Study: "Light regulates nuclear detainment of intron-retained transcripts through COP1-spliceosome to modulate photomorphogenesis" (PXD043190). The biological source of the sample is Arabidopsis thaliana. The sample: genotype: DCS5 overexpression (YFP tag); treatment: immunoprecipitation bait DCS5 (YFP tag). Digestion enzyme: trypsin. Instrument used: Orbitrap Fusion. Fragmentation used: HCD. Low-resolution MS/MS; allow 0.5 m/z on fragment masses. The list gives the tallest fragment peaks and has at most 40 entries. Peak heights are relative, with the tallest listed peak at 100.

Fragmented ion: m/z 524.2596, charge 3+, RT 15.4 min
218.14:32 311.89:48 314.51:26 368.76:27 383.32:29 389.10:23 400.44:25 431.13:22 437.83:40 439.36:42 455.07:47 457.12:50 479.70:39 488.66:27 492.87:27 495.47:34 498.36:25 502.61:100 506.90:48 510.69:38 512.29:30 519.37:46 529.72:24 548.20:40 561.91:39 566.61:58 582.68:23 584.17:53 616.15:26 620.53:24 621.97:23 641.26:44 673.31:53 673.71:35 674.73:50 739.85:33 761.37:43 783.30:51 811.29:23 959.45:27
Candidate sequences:
* RPANSNNGSGNNVAAK (prob. 90%)
Monoisotopic mass: 1569.7608 Da; Precursor mass error: -2.4 ppm; Intensity explained: 20%; Observed mass: 1569.757 Da; Order not fixed by the main ion series: R1-N4, S5-G8, G10-N11, N12-A14, A15-K16
Annotation: 218.14 y2, 400.44 y9-H2O²⁺, 439.36 b4, 498.36 a5, 502.61 y5, 673.31 y7, 811.29 b8